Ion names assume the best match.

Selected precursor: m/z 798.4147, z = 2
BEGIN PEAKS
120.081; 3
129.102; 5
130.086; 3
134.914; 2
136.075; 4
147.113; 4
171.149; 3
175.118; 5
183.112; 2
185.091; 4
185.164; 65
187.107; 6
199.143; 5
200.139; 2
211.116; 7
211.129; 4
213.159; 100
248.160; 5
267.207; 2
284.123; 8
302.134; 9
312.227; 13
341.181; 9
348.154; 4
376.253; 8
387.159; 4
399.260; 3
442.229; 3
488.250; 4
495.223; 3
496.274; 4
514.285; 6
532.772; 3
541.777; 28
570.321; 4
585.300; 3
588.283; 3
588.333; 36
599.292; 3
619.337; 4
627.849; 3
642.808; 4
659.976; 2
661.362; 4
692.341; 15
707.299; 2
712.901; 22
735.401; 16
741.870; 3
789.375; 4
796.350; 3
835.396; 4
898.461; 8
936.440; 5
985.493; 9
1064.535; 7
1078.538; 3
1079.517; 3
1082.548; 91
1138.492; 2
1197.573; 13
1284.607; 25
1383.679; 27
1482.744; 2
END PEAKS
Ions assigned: y1+ +K at 147.113; y2+ +T at 248.160; y3+ +K at 376.253; y5+ +PD at 588.333; y6+ +F at 735.401; y7+ +Y at 898.461; y8+ +S at 985.493; y9+ +P at 1082.548; y9++ at 541.777; y10+ +D at 1197.573; y10++ at 599.292; y11+ +S at 1284.607; y11++ at 642.808; y12+ +V at 1383.679; y12++ at 692.341; y13+ +V at 1482.744; y13++ at 741.870; b2+ +IV at 213.159; b3+ +V at 312.227; b4+ +S at 399.260; b5+ +D at 514.285; y1-H2O+ at 129.102; y1-NH3+ at 130.086; y5-H2O+ at 570.321; y9-H2O+ at 1064.535; y9-H2O++ at 532.772; b5-H2O+ at 496.274; a2+ at 185.164; internal VV-CO at 171.149; internal PS at 185.091; internal VS at 187.107; internal VV at 199.143; internal VSD-H2O at 284.123; internal VSD at 302.134; internal PDK at 341.181; internal PSY at 348.154; internal PDKT at 442.229; internal FPDK at 488.250; internal PSYF at 495.223; internal PSYFPD at 707.299; imm. F at 120.081; imm. Y at 136.075
First choice: IVVSDPSYFPDKTK, probable
Formula: C74H114N16O23 | Calculated monoisotopic mass: 1594.8243 Da | Error: -5.9 ppm | Protein: Rab GDP dissociation inhibitor (LOC116301660, A0A6P8IIN4) | Protein positions: 279-292

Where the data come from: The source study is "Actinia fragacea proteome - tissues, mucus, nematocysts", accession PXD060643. Sample origin: Actinia fragacea. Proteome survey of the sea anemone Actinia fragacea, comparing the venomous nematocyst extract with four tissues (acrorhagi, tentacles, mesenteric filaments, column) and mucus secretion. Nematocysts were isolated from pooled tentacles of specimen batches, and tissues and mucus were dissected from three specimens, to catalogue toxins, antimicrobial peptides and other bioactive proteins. Recorded for this sample: material: nematocysts; extract: SDT buffer protein extract, trypsin digest. Proteolysis: trypsin. Instrument: Q Exactive HF.